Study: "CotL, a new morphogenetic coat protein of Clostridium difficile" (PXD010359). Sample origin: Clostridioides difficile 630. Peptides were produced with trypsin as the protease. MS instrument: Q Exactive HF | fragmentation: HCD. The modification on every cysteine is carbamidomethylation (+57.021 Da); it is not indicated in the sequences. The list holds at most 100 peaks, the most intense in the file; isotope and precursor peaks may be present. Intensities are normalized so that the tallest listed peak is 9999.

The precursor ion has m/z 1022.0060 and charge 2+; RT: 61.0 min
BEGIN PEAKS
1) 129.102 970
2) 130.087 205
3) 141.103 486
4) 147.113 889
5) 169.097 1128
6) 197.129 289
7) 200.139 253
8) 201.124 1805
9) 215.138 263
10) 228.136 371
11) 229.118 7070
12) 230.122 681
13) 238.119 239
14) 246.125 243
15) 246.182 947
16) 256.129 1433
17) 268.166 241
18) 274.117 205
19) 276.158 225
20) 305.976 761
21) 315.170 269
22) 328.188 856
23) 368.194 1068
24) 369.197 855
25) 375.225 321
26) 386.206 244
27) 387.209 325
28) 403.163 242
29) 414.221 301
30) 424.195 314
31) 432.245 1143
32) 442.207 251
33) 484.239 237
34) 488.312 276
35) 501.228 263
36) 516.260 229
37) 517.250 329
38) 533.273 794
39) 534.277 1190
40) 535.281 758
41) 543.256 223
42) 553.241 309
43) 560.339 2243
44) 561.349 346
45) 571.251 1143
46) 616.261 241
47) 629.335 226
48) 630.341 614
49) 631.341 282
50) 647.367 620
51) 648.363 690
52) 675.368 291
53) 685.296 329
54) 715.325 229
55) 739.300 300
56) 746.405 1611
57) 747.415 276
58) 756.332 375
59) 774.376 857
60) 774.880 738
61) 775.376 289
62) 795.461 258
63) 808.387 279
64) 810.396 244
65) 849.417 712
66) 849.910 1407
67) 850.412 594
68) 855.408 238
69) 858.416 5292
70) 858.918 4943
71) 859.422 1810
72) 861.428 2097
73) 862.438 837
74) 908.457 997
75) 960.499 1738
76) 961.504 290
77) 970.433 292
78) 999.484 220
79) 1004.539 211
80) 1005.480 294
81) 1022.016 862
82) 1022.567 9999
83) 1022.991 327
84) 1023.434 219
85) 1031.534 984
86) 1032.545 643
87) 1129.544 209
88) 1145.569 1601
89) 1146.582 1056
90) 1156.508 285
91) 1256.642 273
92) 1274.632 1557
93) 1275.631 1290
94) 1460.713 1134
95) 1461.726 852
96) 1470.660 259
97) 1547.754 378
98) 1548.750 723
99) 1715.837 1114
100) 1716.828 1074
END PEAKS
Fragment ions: 129.10 [y1-H2O+]; 130.09 [y1-NH3+]; 141.10 [int PA-CO]; 147.11 [y1+]; 169.10 [int PA]; 197.13 [int VP]; 201.12 [a2+]; 229.12 [b2+]; 230.12 [b2+ isotope]; 238.12 [int PAS-H2O]; 246.13 [int SW-CO]; 246.18 [y2+]; 256.13 [int PAS]; 268.17 [int VPA]; 274.12 [int SW]; 328.19 [b3+]; 375.23 [y3+]; 403.16 [int SWE]; 432.25 [y4+]; 442.21 [int PASW]; 560.34 [y5+]; 571.25 [int PASWE]; 675.37 [y6+]; 685.30 [int PASWEN]; 746.41 [y7+]; 747.42 [y7+ isotope]; 774.38 [y14++]; 774.88 [y14++ isotope]; 775.38 [y14++ 2nd isotope]; 849.42 [y16-H2O++]; 849.91 [y16-NH3++]; 850.41 [y16-NH3++ isotope]; 858.42 [y16++]; 858.92 [y16++ isotope]; 859.42 [y16++ 2nd isotope]; 861.43 [y8+]; 862.44 [y8+ isotope]; 960.50 [y9+]; 961.50 [y9+ isotope]; 1031.53 [y10+]; 1032.55 [y10+ isotope]; 1145.57 [y11+]; 1146.58 [y11+ isotope]; 1274.63 [y12+]; 1275.63 [y12+ isotope]; 1460.71 [y13+]; 1461.73 [y13+ isotope]; 1547.75 [y14+]; 1715.84 [y16+]; 1716.83 [y16+ isotope]
Proposed peptides:
1. VEVPASWENAVDADKGEVK (almost certain, 99%)
Elemental formula: C89H139N23O32
Monoisotopic mass: 2041.9956 Da
Error: +0.9 ppm
Bond coverage: 16 of 18
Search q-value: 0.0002
Stretches of unproven order: V1-E2, P4-A5